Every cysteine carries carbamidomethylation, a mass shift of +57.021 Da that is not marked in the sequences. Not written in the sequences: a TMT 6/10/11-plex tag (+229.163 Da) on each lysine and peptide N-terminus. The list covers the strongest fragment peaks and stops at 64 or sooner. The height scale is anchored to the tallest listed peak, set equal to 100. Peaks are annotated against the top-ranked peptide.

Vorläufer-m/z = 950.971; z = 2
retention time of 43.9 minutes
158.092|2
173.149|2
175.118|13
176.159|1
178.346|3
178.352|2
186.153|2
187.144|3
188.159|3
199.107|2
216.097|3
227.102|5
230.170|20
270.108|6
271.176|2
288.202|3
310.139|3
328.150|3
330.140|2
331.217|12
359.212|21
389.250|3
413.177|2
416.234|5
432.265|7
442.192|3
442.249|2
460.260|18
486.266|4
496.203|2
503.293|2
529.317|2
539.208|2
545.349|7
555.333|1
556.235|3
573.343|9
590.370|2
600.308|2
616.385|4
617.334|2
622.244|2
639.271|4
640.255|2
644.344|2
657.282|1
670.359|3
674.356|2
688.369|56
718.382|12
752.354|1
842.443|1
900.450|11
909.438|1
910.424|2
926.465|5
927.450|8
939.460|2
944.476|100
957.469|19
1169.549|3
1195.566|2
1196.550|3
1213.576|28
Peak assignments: y_1 +R (175.12), y_2 +I (288.20), y_3 +T (389.25), y_4 +N (503.29), y_5 +N (617.33), y_6 +T (718.38), y_8 +PE (944.48), y_11 +PGD (1213.58), b_1 +E (359.21), b_2 +T (460.26), b_3 +L (573.34), b_4 +D (688.37), b_6 +PG (842.44), b_7 +D (957.47), y_1-NH3 (158.09), y_2-NH3 (271.18), y_4-NH3 (486.27), y_5-NH3 (600.31), y_8-H2O (926.47), y_8-NH3 (927.45), y_11-H2O (1195.57), y_11-NH3 (1196.55), b_2-H2O (442.25), b_3-H2O (555.33), b_4-H2O (670.36), b_7-H2O (939.46), a_1 (331.22), a_2 (432.27), a_3 (545.35), internal-PE-CO (199.11), internal-TN (216.10), internal-PE (227.10), internal-DPG (270.11), internal-PET-H2O (310.14), internal-PET (328.15), internal-TNN (330.14), internal-PETN (442.19), internal-PGDPE (496.20), internal-PETNN (556.24), internal-PETNNT (657.28), cleaved tag (230.17)
Likeliest peptide: ETLDPGDPETNNTIR [99%]
Modifications: only the fixed ones | Chemical formula: C76[13C]4H130N21[15N]O31 | Calculated mass: 1899.9377 Da | Explained intensity: 87% | Bond coverage: 12 of 14 | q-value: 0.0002 | Protein's organism: Homo sapiens | Observed mass: 1899.927 Da

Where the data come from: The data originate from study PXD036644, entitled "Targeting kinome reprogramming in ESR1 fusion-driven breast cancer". The study's record names Homo sapiens and Mus musculus. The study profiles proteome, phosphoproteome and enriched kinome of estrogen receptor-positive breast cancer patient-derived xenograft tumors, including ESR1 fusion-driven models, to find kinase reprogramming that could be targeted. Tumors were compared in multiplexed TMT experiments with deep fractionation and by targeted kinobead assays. Sample conditions: material: patient-derived xenograft tumor; clinical group: ER-positive breast cancer; fraction: 04. The enzyme used for digestion was trypsin. Instrument: LTQ Orbitrap, HCD.